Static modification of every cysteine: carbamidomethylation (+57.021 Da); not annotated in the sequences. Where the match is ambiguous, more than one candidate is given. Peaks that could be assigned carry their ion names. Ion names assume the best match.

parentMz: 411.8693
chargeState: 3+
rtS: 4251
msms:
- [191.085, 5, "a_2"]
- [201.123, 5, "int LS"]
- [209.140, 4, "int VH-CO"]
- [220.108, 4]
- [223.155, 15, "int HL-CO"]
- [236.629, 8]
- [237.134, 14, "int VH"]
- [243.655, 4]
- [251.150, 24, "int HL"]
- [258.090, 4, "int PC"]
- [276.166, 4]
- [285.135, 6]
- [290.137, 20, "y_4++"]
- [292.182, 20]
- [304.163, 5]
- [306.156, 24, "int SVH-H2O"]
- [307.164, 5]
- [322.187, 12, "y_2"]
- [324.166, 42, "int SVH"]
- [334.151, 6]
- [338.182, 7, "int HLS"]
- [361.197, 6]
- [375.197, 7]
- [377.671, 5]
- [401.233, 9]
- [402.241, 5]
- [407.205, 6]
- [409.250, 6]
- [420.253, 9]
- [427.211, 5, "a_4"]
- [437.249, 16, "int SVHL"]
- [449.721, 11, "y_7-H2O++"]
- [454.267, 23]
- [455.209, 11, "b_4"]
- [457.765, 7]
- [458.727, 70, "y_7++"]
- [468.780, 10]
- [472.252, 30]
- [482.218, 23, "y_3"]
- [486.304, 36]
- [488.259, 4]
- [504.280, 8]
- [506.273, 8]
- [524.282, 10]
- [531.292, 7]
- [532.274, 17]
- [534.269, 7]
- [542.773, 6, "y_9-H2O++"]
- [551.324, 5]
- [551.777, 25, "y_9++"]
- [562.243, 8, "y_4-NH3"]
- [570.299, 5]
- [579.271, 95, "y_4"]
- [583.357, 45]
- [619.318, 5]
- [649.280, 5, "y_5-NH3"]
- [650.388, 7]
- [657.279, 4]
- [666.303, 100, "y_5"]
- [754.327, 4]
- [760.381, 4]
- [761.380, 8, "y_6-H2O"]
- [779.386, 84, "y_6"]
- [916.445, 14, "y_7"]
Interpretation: MSVHLSPCFR 0.99
Molecular formula: C53H84N16O14S2
Bonds covered: 7 of 9
Protein: Small ribosomal subunit protein uS17 (RPS11, P62280)
Protein's organism: Homo sapiens
Measured neutral mass: 1232.586 Da
Residues the ladder does not order: S2-V3, F9-R10

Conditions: Organism: Homo sapiens. Experimental condition: run type: fraction series; material: cell lysate tryptic digest; method: 2D SCX-RP UHPLC-MS/MS, long gradients; fraction: SCX 100 mM salt step. Frag. method: HCD.